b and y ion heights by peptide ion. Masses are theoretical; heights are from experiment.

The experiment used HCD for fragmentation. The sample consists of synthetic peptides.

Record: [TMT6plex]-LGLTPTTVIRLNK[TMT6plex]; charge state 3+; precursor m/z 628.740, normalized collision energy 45
m/z = 343.2543 height = 100 label = b1, m/z = 376.2757 height = 86 label = y1, m/z = 400.2757 height = 63 label = b2, m/z = 490.3187 height = 38 label = y2, m/z = 513.3598 height = 67 label = b3
m/z = 603.4027 height = 46 label = y3, m/z = 614.4075 height = 96 label = b4, m/z = 635.9059 height = 24 label = y9++, m/z = 686.4297 height = 8 label = y10++, m/z = 771.4825 height = 17 label = y12++
m/z = 812.5079 height = 18 label = b6, m/z = 913.5556 height = 36 label = b7, m/z = 1012.6240 height = 8 label = b8, m/z = 1072.7040 height = 10 label = y7, m/z = 1125.7081 height = 6 label = b9
m/z = 1173.7517 height = 11 label = y8, m/z = 1270.8044 height = 36 label = y9, m/z = 1371.8522 height = 9 label = y10

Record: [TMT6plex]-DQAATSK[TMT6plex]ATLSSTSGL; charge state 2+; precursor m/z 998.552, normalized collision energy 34
m/z = 132.1019 height = 5 label = y1, m/z = 189.1234 height = 6 label = y2, m/z = 276.1554 height = 9 label = y3, m/z = 345.1971 height = 99 label = b1, m/z = 377.2031 height = 5 label = y4
m/z = 473.2557 height = 51 label = b2, m/z = 544.2928 height = 47 label = b3, m/z = 615.3300 height = 38 label = b4, m/z = 616.3560 height = 50 label = b8++, m/z = 666.8798 height = 100 label = b9++
m/z = 716.3776 height = 27 label = b5, m/z = 723.4219 height = 85 label = b10++, m/z = 766.9379 height = 66 label = b11++, m/z = 803.4097 height = 15 label = b6, m/z = 810.4539 height = 52 label = b12++
m/z = 860.9777 height = 38 label = b13++, m/z = 904.4937 height = 29 label = b14++, m/z = 933.0045 height = 33 label = b15++, m/z = 1193.6938 height = 9 label = y10, m/z = 1231.7047 height = 13 label = b8
m/z = 1280.7260 height = 12 label = y11, m/z = 1332.7523 height = 8 label = b9, m/z = 1381.7736 height = 7 label = y12, m/z = 1651.9064 height = 10 label = y15

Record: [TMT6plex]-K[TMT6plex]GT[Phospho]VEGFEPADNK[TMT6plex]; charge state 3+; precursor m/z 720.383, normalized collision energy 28
m/z = 322.7284 height = 5 label = b2++, m/z = 376.2757 height = 17 label = y1, m/z = 387.2214 height = 55 label = y5++, m/z = 413.2354 height = 23 label = b3++, m/z = 451.7427 height = 3 label = y6++
m/z = 462.7696 height = 6 label = b4++, m/z = 490.3187 height = 52 label = y2, m/z = 527.2910 height = 52 label = b5++, m/z = 555.8016 height = 9 label = b6++, m/z = 605.3456 height = 15 label = y3
m/z = 629.3359 height = 24 label = b7++, m/z = 676.3827 height = 15 label = y4, m/z = 693.8572 height = 100 label = b8++, m/z = 742.3835 height = 7 label = b9++, m/z = 773.4355 height = 98 label = y5
m/z = 835.4156 height = 14 label = b11++, m/z = 902.4781 height = 9 label = y6, m/z = 1049.5465 height = 5 label = y7, m/z = 1106.5680 height = 20 label = y8, m/z = 1235.6106 height = 6 label = y9
m/z = 1334.6790 height = 8 label = y10, m/z = 1386.7070 height = 4 label = b8

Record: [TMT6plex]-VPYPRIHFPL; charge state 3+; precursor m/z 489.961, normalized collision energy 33
m/z = 229.1547 height = 100 label = y2, m/z = 329.2386 height = 22 label = b1, m/z = 376.2231 height = 6 label = y3, m/z = 421.7579 height = 7 label = b5++, m/z = 478.3000 height = 5 label = b6++
m/z = 546.8294 height = 93 label = b7++, m/z = 589.3547 height = 3 label = b3, m/z = 620.3636 height = 72 label = b8++, m/z = 1092.6516 height = 1 label = b7

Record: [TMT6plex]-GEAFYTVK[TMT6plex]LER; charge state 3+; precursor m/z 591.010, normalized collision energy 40
m/z = 175.1190 height = 100 label = y1, m/z = 287.1917 height = 9 label = b1, m/z = 304.1616 height = 7 label = y2, m/z = 387.7554 height = 9 label = y4++, m/z = 416.2343 height = 20 label = b2
m/z = 417.2456 height = 15 label = y3, m/z = 487.2714 height = 47 label = b3, m/z = 569.3451 height = 8 label = y7++, m/z = 634.3398 height = 71 label = b4, m/z = 677.8922 height = 30 label = b8++
m/z = 678.3979 height = 29 label = y9++, m/z = 734.4342 height = 9 label = b9++, m/z = 774.5035 height = 7 label = y4, m/z = 797.4031 height = 24 label = b5, m/z = 798.9555 height = 24 label = b10++
m/z = 873.5719 height = 7 label = y5, m/z = 898.4508 height = 18 label = b6, m/z = 974.6196 height = 15 label = y6, m/z = 997.5192 height = 14 label = b7, m/z = 1137.6830 height = 17 label = y7
m/z = 1284.7513 height = 9 label = y8

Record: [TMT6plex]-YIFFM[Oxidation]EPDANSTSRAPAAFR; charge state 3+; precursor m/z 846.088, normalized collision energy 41
m/z = 175.1190 height = 55 label = y1, m/z = 281.1608 height = 2 label = y5++, m/z = 322.1874 height = 6 label = y2, m/z = 393.2336 height = 100 label = b1, m/z = 394.7299 height = 6 label = y7++
m/z = 438.2459 height = 8 label = y8++, m/z = 464.2616 height = 4 label = y4, m/z = 488.7698 height = 5 label = y9++, m/z = 506.3176 height = 61 label = b2, m/z = 532.2858 height = 4 label = y10++
m/z = 561.3143 height = 30 label = y5, m/z = 589.3073 height = 5 label = y11++, m/z = 624.8258 height = 70 label = y12++, m/z = 632.3515 height = 24 label = y6, m/z = 653.3860 height = 55 label = b3
m/z = 682.3393 height = 2 label = y13++, m/z = 730.8657 height = 24 label = y14++, m/z = 788.4526 height = 2 label = y7, m/z = 795.3870 height = 3 label = y15++, m/z = 800.4544 height = 30 label = b4
m/z = 875.4846 height = 2 label = y8